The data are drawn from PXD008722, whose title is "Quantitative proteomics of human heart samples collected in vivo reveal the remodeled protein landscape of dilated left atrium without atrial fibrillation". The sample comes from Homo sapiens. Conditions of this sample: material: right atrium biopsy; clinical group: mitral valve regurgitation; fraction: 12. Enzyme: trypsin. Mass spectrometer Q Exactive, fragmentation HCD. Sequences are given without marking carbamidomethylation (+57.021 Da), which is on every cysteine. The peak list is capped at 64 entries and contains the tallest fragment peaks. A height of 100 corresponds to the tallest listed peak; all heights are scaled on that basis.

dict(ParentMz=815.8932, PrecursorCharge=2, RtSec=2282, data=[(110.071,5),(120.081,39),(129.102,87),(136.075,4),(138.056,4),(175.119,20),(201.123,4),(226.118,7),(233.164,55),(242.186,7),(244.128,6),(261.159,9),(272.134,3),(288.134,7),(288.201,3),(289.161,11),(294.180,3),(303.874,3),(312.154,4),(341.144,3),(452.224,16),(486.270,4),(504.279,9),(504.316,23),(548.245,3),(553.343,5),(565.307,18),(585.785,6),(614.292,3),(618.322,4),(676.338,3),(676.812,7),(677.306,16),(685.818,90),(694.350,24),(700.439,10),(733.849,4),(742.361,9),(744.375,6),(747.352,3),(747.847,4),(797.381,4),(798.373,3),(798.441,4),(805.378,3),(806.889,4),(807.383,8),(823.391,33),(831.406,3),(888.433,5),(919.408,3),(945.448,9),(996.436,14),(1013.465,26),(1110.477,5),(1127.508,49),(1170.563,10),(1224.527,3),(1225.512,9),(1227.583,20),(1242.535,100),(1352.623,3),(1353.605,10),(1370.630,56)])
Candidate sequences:
1. FIKDNW(+3.99)EELYNR | highly likely
Formula: C74H107N19O23 | Calculated monoisotopic mass: 1629.7787 Da | Protein match: Puromycin-sensitive aminopeptidase (NPEPPS, P55786) | Location: 830-841 | Taxon: Homo sapiens | Residues the ladder does not order: none
Peaks accounted for: 175.119 = y1 +R, 289.161 = y2 +N, 452.224 = y3 +Y, 565.307 = y4 +L, 694.350 = y5 +E, 823.391 = y6 +E, 1013.465 = y7 +W(+3.99), 1127.508 = y8 +N, 1242.535 = y9 +D, 1370.630 = y10 +K, 685.818 = y10++, 742.361 = y11++ +I, 261.159 = b2 +FI, 504.279 = b4 +KD, 618.322 = b5 +N, 272.134 = y2-NH3, 676.338 = y5-H2O, 805.378 = y6-H2O, 996.436 = y7-NH3, 1110.477 = y8-NH3, 1224.527 = y9-H2O, 1225.512 = y9-NH3, 1352.623 = y10-H2O, 1353.605 = y10-NH3, 676.812 = y10-H2O++, 677.306 = y10-NH3++, 733.849 = y11-NH3++, 486.270 = b4-H2O, 233.164 = a2, 806.889 = parent-H2O++, 807.383 = parent-NH3++, 242.186 = internal IK, 244.128 = internal KD, 548.245 = internal KDNW(+3.99), 120.081 = imm(F), 136.075 = imm(Y)